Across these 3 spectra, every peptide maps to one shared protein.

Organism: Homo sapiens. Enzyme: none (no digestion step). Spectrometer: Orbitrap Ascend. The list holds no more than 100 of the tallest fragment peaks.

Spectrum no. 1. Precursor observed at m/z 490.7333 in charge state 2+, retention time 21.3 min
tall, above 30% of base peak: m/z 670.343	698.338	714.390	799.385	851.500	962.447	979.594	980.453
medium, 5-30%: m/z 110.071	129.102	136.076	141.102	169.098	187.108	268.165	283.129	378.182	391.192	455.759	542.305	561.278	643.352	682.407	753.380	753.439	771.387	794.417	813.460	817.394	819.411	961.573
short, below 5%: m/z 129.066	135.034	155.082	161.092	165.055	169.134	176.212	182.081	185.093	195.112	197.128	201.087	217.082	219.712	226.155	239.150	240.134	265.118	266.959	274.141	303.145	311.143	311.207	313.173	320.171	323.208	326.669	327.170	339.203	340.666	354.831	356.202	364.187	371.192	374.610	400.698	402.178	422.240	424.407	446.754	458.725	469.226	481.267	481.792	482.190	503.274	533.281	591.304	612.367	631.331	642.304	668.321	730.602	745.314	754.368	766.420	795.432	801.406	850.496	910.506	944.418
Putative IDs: {"YRGPSHTY": 0.95}
Assignments:
182.08 y1 +Y
283.13 y2 +T
817.39 y7
320.17 b2 +YR
561.28 b5 +GPS
698.34 b6 +H
799.39 b7 +T
265.12 y2-18
402.18 y3-18
303.15 b2-17
340.67 b6-18^2
391.19 b7-18^2
533.28 a5
670.34 a6
771.39 a7
980.45 precursor
110.07 immonium H
136.08 immonium Y

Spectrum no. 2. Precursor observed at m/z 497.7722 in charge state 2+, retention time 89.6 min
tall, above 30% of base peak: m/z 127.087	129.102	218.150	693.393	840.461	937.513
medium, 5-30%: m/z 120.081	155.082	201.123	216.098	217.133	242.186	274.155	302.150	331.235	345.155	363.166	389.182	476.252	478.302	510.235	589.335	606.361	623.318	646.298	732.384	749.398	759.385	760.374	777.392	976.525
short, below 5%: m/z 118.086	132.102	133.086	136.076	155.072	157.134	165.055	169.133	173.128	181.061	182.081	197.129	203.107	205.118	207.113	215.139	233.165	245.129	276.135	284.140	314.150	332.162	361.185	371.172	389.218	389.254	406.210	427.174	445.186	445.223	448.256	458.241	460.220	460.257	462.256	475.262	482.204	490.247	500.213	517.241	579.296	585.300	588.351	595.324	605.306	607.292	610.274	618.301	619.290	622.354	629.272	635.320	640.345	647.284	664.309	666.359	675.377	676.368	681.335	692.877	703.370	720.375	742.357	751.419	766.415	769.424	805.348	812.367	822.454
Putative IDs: {"GPFSQFIKA": 0.99}
Assignments:
218.15 y2 +KA
331.24 y3 +I
478.30 y4 +F
606.36 y5 +Q
693.39 y6 +S
840.46 y7 +F
937.51 y8 +P
155.08 b2 +GP
302.15 b3 +F
389.18 b4 +S
517.24 b5 +Q
664.31 b6 +F
777.39 b7 +I
201.12 y2-17
589.34 y5-17
675.38 y6-18
676.37 y6-17
822.45 y7-18
460.26 y8-18^2
284.14 b3-18
371.17 b4-18
500.21 b5-17
646.30 b6-18
647.28 b6-17
759.39 b7-18
127.09 a2
274.16 a3
361.19 a4
749.40 a7
216.10 SQ internal
217.13 PF-28 internal
242.19 IK internal
245.13 PF internal
276.14 QF internal
314.15 PFS-18 internal
332.16 PFS internal
345.16 FSQ-18 internal
363.17 FSQ internal
389.22 QFI internal
389.25 FIK internal
460.22 PFSQ internal
476.25 SQFI internal
510.24 FSQF internal
607.29 PFSQF internal
720.38 PFSQFI internal
120.08 immonium F

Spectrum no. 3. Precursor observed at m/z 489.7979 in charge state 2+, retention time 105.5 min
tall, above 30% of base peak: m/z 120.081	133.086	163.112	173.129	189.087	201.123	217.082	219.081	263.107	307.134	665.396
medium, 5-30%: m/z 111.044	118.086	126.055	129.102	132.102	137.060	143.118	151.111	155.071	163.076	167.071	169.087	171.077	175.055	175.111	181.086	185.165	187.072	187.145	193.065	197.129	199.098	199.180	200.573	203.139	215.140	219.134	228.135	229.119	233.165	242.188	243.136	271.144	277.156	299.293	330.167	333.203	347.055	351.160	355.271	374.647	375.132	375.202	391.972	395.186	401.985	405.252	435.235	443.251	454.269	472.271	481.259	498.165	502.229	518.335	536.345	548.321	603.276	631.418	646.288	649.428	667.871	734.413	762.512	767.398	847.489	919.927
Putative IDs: {"SEILKYLL": 0.95}
Assignments:
132.10 y1 +L
536.35 y4 +KYL
649.43 y5 +L
762.51 y6 +I
217.08 b2 +SE
330.17 b3 +I
443.25 b4 +L
734.41 b6 +KY
847.49 b7 +L
518.34 y4-18
189.09 a2

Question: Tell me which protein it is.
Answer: Fibronectin type III domain-containing protein 3B (FNDC3B, Q53EP0).

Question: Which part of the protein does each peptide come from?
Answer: SEILKYLL (602-609), GPFSQFIKA (944-952), YRGPSHTY (1008-1015).

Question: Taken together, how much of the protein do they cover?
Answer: In residues: 25 of 1204, or 2%.